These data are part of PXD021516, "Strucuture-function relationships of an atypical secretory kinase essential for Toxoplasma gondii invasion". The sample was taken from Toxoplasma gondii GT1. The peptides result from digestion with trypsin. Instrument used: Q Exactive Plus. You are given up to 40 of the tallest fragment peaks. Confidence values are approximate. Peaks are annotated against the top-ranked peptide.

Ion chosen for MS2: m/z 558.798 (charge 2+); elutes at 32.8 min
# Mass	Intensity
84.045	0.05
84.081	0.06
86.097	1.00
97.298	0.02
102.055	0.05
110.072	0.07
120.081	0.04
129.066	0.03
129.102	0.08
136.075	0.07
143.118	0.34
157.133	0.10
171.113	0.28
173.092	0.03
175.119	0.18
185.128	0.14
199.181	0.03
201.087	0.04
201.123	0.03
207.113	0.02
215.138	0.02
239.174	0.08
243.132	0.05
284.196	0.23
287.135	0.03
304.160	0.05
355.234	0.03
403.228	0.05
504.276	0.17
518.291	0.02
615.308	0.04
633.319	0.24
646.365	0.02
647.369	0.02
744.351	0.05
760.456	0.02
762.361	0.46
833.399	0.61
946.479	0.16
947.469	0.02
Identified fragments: 175.119 y1, 304.160 y2, 403.228 y3, 504.276 y4, 633.319 y5, 762.361 y6, 833.399 y7, 946.479 y8, 171.113 b2, 284.196 b3, 355.234 b4, 287.135 y2-NH3, 615.308 y5-H2O, 744.351 y6-H2O, 143.118 a2, 157.133 int LA-CO, 173.092 int AE-CO, 185.128 int LA, 201.087 int AE, 201.123 int TV, 84.045 immonium E-H2O, 86.097 immonium L/I, 102.055 immonium E
Peptide call: GLLAEETVER
Match probability: 99%
Modified residues: none
Calculated mass: 1115.5823 Da
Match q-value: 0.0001
Measured neutral mass: 1115.581 Da
Stretches of unproven order: G1-L2